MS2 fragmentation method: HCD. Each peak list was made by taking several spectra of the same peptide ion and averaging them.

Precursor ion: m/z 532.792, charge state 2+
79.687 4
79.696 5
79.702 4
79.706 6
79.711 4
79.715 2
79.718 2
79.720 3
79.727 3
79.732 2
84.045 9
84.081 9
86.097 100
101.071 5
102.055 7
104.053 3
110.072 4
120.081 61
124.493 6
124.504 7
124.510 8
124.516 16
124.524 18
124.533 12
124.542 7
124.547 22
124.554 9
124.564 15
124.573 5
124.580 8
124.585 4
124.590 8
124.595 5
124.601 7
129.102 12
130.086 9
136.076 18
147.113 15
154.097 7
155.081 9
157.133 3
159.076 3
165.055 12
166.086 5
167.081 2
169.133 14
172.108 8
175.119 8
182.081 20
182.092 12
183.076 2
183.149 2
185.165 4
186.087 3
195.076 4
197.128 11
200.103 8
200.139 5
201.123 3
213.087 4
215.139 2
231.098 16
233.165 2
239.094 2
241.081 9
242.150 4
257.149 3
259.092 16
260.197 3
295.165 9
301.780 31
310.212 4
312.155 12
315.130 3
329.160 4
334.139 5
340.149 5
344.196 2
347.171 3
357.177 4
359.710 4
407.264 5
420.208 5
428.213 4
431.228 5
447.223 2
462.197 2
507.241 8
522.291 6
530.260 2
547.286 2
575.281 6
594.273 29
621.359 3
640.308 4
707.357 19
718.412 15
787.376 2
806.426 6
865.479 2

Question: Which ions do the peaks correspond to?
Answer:
Imm-Q-NH3 84.045
Imm-K-NH3 84.081
Imm-L/I 86.097
a1 101.071
Imm-F 120.081
y1-H2O 129.102
y1-NH3 130.086
y1 147.113
a2 172.108
b2-H2O 182.092
b2-NH3 183.076
b2 200.103
y2 260.197
int. PVD 312.155
b3-H2O 329.160
int. FPV 344.196
b3 347.171
y6²⁺ 359.710
y3 407.264
y4 522.291
y5 621.359
b6-H2O 640.308
y6 718.412
b7-H2O 787.376
y7 865.479

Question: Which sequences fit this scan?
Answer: QAFPVDFIK
How sure: high, 99%
Lower-ranked matches: nothing close

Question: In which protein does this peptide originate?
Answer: Cyclic di-GMP phosphodiesterase PdeL (pdeL, P21514), residues 275 to 283.

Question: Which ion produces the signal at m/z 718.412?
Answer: The ion observed at m/z 718.412 is y6. It represents the last 6 residues (PVDFIK), charge 1+.

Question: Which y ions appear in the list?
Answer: y1, y2, y3, y4, y5, y6 and y7.

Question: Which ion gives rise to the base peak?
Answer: m/z 86.097 is identified as Imm-L/I, representing the immonium ion of leucine or isoleucine.